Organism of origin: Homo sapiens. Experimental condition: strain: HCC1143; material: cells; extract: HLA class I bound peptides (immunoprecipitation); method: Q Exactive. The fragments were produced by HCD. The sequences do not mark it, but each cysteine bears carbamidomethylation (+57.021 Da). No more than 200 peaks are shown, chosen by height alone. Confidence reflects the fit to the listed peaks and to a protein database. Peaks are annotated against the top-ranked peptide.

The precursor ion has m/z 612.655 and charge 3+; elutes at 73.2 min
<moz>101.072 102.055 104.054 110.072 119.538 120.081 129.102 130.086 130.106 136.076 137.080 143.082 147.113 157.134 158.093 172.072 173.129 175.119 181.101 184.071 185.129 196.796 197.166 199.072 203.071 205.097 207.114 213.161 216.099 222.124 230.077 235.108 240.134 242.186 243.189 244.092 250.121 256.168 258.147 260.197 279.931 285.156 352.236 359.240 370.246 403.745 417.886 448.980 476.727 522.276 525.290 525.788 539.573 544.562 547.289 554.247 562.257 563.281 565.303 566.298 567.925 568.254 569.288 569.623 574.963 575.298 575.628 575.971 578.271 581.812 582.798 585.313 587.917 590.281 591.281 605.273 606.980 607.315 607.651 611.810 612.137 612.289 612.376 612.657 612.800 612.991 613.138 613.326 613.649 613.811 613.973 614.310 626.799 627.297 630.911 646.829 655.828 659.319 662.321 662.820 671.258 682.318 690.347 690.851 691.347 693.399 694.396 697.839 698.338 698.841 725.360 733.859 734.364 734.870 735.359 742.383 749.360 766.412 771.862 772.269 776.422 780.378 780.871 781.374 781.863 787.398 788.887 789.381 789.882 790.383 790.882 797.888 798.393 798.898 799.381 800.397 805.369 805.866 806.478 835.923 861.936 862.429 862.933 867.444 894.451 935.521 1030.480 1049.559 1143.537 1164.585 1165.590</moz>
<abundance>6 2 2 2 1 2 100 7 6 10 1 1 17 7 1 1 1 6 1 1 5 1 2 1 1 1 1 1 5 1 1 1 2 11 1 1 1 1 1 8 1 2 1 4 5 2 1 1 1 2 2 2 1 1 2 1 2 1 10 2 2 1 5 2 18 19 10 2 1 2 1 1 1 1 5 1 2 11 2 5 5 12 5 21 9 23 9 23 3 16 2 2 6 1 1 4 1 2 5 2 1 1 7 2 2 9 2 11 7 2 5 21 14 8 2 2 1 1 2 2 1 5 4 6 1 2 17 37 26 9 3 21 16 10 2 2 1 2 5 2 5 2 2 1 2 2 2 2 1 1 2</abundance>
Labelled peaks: 147.11 y1 +K; 260.20 y2 +L; 565.30 y5 +SSM; 693.40 y6 +K; 806.48 y7 +L; 403.75 y7²⁺; 935.52 y8 +E; 1049.56 y9 +N; 525.29 y9²⁺; 1164.59 y10 +D; 582.80 y10²⁺; 646.83 y11²⁺ +Q; 690.35 y12²⁺ +S; 733.86 y13²⁺ +S; 797.89 y14²⁺ +Q; 861.94 y15²⁺ +K; 574.96 y15³⁺; 242.19 b2 +IK; 370.25 b3 +Q; 787.40 b7; 1030.48 b9 +NE; 788.89 b14²⁺; 129.10 y1-H2O; 130.09 y1-NH3; 547.29 y5-H2O; 725.36 y13-NH3²⁺; 789.38 y14-NH3²⁺; 352.24 b3-H2O; 563.28 b10-H2O²⁺; 780.38 b14-NH3²⁺; 606.98 prec-NH3³⁺; 612.66 prec³⁺; 216.10 QS internal; 230.08 DN internal; 244.09 QD internal; 101.07 Q immonium; 102.06 E immonium; 104.05 M immonium; 130.11 y1-H2O 13C; 243.19 b2 13C; 525.79 y9²⁺ 13C; 575.30 y15³⁺ 13C; 575.63 y15³⁺ 13C2; 612.99 prec³⁺ 13C; 613.33 prec³⁺ 13C2; 690.85 y12²⁺ 13C; 691.35 y12²⁺ 13C2; 694.40 y6 13C; 734.36 y13²⁺ 13C; 734.87 y13²⁺ 13C2; 789.88 y14-NH3²⁺ 13C; 790.38 y14-NH3²⁺ 13C2; 790.88 y14-NH3²⁺ 13C3; 798.39 y14²⁺ 13C; 798.90 y14²⁺ 13C2; 1165.59 y10 13C
First choice: IKQSSQDNELKSSMLK
Assignment confidence: 0.99
Monoisotopic mass: 1834.9459 Da
Bond coverage: 13 of 15
Protein match: Peptidyl-prolyl cis-trans isomerase G (PPIG, Q13427)
Protein positions: 692-707
Organism: Homo sapiens
Measured neutral mass: 1834.943 Da